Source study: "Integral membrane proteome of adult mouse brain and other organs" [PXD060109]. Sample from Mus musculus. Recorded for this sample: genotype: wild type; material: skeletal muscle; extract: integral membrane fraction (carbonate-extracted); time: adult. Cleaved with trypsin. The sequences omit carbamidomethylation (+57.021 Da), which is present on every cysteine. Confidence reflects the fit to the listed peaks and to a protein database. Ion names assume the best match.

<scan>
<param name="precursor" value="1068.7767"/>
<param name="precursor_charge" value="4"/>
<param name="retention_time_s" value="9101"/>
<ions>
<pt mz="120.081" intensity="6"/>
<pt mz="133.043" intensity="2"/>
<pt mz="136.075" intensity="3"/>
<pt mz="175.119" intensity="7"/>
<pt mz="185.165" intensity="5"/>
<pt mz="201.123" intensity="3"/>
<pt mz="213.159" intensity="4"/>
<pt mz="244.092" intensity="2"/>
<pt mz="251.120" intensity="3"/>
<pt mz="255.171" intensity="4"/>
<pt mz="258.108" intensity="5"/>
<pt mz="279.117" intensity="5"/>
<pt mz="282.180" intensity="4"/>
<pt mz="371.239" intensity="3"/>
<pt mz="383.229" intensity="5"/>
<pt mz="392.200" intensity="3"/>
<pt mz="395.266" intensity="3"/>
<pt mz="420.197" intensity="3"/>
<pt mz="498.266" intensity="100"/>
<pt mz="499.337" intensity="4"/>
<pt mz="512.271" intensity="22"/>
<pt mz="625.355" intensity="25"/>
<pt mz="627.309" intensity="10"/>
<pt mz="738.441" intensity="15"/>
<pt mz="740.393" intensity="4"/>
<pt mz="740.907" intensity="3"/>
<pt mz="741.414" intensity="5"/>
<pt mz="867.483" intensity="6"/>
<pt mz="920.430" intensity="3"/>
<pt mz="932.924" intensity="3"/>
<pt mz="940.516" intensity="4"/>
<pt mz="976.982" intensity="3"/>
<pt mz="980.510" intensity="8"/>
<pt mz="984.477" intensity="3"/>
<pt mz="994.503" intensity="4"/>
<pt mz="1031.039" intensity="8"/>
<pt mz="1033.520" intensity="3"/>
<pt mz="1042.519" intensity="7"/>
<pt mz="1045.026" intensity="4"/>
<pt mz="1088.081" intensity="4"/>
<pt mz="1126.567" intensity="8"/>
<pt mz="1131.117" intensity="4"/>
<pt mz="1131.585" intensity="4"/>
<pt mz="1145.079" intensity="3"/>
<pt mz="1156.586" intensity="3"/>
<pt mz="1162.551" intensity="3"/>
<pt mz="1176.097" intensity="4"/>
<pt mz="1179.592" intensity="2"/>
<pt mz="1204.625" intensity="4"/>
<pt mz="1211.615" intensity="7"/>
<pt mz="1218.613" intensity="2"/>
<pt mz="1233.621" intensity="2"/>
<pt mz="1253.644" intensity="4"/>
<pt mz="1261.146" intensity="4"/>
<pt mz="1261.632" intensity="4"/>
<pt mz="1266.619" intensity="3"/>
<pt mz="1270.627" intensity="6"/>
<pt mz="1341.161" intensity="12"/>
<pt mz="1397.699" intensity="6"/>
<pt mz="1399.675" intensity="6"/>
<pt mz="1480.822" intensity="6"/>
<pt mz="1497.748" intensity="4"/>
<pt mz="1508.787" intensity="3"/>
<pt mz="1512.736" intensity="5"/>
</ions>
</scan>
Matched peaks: none
Best candidate: no confident match
Observed mass: 4271.078 Da